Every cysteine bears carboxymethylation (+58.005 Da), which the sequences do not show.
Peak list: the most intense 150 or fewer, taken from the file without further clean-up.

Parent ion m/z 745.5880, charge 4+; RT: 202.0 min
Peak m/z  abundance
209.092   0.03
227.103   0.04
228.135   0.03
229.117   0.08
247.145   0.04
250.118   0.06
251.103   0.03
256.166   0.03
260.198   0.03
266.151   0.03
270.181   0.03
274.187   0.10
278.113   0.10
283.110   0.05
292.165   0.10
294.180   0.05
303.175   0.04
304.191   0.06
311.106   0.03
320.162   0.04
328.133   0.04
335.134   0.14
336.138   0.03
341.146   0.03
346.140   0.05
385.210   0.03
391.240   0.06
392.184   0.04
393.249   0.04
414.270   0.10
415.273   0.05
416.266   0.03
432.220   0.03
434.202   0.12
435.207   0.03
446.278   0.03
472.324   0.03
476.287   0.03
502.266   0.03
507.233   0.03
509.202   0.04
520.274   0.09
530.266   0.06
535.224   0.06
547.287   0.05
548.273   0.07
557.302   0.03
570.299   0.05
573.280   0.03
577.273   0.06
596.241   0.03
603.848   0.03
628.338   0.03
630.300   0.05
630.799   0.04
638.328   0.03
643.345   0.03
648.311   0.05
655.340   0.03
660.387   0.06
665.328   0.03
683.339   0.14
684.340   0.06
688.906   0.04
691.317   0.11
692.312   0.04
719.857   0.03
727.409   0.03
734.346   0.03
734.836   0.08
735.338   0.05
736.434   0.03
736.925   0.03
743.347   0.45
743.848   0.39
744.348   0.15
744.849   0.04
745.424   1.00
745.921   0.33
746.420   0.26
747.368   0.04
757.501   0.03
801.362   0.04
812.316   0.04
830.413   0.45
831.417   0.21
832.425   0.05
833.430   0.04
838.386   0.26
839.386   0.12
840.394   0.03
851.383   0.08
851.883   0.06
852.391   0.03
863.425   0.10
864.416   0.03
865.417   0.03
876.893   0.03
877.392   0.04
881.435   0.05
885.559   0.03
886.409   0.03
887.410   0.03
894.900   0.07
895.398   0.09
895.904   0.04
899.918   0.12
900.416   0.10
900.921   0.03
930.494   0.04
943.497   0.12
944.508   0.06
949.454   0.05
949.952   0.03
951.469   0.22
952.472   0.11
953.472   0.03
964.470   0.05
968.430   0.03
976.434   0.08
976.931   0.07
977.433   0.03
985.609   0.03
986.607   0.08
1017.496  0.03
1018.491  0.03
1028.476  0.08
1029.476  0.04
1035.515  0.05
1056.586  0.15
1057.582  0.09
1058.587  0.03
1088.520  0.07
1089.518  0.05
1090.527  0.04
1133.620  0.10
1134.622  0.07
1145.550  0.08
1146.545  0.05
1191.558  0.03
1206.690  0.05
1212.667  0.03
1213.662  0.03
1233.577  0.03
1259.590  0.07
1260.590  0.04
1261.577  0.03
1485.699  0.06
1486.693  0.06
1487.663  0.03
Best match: YKVEYPTM[Oxidation]YSTDPENGHLFNCIQR, 99%
PTMs: oxidation on M8
Elemental formula: C131H191N33O43S2
Bonds covered: 18 of 23
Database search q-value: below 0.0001
Protein match: Glutathione S-transferase 3, mitochondrial (MGST3, U3F5B8)
Residues: 36-59
Protein's organism: Callithrix jacchus
Stretches of unproven order: Y1-K2, P6-T7, T11-D12, P13-E14, Q23-R24
Labelled peaks: 292.165 -> b2, 303.175 -> y2, 328.133 -> internal-PTM[Oxidation]-H2O, 341.146 -> internal-PEN, 346.140 -> internal-PTM[Oxidation], 391.240 -> b3, 416.266 -> y3, 432.220 -> b7-H2O++, 502.266 -> b4-H2O, 509.202 -> internal-YPTM[Oxidation], 520.274 -> b4, 535.224 -> internal-PENGH, 573.280 -> y9++, 577.273 -> y4, 596.241 -> internal-PTM[Oxidation]YS, 630.300 -> y10++, 630.799 -> y10++ iso1, 648.311 -> internal-PENGHL, 655.340 -> a5, 665.328 -> b5-H2O, 683.339 -> b5, 684.340 -> b5 iso1, 691.317 -> y5, 734.346 -> y12-H2O++, 734.836 -> y12-NH3++, 735.338 -> y12-NH3++ iso1, 743.347 -> y12++, 743.848 -> y12++ iso1, 744.348 -> y12++ iso2, 744.849 -> y12++ iso3, 838.386 -> y6, 839.386 -> y6 iso1, 840.394 -> y6 iso2, 851.383 -> y14++, 851.883 -> y14++ iso1, 852.391 -> y14++ iso2, 863.425 -> b7-H2O, 864.416 -> b7-NH3, 865.417 -> b7-NH3 iso1, 881.435 -> b7, 894.900 -> y15++, 895.398 -> y15++ iso1, 895.904 -> y15++ iso2, 951.469 -> y7, 952.472 -> y7 iso1, 953.472 -> y7 iso2, 964.470 -> b8-CH4SO, 976.434 -> y16++, 976.931 -> y16++ iso1, 977.433 -> y16++ iso2, 1028.476 -> b8, 1029.476 -> b8 iso1, 1088.520 -> y8, 1089.518 -> y8 iso1, 1090.527 -> y8 iso2, 1145.550 -> y9, 1146.545 -> y9 iso1, 1259.590 -> y10, 1260.590 -> y10 iso1, 1485.699 -> y12, 1486.693 -> y12 iso1

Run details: Species in the dataset: Callithrix jacchus and Mus musculus. Sample conditions: health: normal; time: adult; extract: postsynaptic density fraction. Protease: trypsin. MS2 spectra: HCD, acquired on Q Exactive HF-X.